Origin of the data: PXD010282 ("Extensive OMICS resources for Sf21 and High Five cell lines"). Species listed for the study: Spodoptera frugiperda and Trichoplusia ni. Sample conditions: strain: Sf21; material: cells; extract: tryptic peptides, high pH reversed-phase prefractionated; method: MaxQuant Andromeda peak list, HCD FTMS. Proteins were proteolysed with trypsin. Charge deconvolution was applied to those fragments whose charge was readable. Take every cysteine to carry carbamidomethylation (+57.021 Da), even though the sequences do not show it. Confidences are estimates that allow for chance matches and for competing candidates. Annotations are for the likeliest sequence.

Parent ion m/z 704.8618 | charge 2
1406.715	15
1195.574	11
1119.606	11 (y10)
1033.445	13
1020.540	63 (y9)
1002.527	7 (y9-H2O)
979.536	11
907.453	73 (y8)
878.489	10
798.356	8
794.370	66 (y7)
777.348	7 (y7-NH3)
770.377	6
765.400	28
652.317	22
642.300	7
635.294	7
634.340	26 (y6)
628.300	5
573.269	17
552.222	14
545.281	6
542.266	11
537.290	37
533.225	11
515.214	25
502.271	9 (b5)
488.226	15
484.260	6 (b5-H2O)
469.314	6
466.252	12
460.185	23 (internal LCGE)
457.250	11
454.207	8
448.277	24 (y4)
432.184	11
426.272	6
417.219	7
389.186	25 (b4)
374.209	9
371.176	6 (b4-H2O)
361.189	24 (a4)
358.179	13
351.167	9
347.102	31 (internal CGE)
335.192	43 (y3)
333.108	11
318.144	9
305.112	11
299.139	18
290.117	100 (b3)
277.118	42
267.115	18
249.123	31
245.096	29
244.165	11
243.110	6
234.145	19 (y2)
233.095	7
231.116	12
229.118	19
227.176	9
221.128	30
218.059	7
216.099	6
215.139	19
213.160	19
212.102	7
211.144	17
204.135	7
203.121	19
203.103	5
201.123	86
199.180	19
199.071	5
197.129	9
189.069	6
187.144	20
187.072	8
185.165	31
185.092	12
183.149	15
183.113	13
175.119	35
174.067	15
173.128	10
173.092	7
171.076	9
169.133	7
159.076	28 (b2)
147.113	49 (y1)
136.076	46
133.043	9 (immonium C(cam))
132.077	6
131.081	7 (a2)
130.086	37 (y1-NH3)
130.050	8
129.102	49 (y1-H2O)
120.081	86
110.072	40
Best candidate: TGMVLLCGEITSK [99%]
PTMs: only the fixed ones
Error: -0.8 ppm
Bonds covered: 10 of 12
Precursor neutral mass: 1407.709 Da